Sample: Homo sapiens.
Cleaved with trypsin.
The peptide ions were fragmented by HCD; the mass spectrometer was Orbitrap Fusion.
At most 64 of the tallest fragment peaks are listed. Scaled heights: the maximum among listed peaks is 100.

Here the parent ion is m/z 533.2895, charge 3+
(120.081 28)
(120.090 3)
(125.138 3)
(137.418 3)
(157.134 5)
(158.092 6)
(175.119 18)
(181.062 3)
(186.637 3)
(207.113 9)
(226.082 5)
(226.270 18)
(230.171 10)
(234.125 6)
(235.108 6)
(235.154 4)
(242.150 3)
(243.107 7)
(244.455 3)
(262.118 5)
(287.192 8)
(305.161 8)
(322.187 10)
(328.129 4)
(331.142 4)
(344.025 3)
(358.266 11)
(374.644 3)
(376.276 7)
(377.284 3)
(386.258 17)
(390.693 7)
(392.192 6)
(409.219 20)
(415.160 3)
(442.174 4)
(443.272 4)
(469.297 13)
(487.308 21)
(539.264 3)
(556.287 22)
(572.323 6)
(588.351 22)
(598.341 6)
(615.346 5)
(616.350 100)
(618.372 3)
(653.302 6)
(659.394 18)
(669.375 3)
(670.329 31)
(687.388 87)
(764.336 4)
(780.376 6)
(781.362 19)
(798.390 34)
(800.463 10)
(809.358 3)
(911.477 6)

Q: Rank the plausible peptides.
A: [+229.1629]-GVTEAIQNFSFR
Confidence: 99%

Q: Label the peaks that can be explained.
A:
175.12 y(1) +R
322.19 y(2) +F
409.22 y(3) +S
556.29 y(4) +F
670.33 y(5) +N
798.39 y(6) +Q
911.48 y(7) +I
287.19 b(1) +[+229.1629]-G
386.26 b(2) +V
487.31 b(3) +T
616.35 b(4) +E
687.39 b(5) +A
800.46 b(6) +I
158.09 y(1)-NH3
305.16 y(2)-NH3
392.19 y(3)-NH3
539.26 y(4)-NH3
653.30 y(5)-NH3
780.38 y(6)-H2O
781.36 y(6)-NH3
390.69 y(6)-H2O^2
469.30 b(3)-H2O
598.34 b(4)-H2O
669.38 b(5)-H2O
358.27 a(2)
588.35 a(4)
659.39 a(5)
207.11 int(FS-CO)
234.13 int(NF-CO)
235.11 int(FS)
242.15 int(IQ)
243.11 int(QN)
262.12 int(NF)
120.08 Imm-F
230.17 tag ion

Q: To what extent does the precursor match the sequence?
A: The calculated m/z equals 533.2894; accordingly, the error equals +0.2 ppm.

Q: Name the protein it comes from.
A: CLIP-associating protein 2 (CLASP2, O75122), residues 943 to 954.